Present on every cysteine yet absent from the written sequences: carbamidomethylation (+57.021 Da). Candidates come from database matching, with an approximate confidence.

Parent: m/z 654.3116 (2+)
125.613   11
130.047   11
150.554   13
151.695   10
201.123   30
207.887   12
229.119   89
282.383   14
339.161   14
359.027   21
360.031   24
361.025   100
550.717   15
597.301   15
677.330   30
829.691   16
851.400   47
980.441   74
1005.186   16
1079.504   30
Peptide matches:
* DLVESSPHMHR	0.90
Modified residues: none
Elemental formula: C54H86N18O18S
Matched intensity: 51%
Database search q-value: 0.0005
Precursor neutral mass: 1306.609 Da
What each peak is: 201.123 = a2; 229.119 = b2; 677.330 = y5; 851.400 = y7; 980.441 = y8; 1079.504 = y9

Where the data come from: The study's record names Spodoptera frugiperda and Trichoplusia ni. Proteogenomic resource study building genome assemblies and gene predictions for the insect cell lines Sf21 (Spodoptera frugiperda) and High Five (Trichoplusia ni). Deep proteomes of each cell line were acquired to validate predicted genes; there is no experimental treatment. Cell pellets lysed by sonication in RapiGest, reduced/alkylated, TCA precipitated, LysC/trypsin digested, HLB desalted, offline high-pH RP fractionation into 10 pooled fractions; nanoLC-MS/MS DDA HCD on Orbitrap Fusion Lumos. Recorded for this sample: strain: High Five; material: cells; extract: tryptic peptides, high pH reversed-phase prefractionated; method: MaxQuant Andromeda peak list, HCD FTMS. Digestion: trypsin. Fragment m/z values are singly charged equivalents where a charge could be assigned, and as recorded otherwise.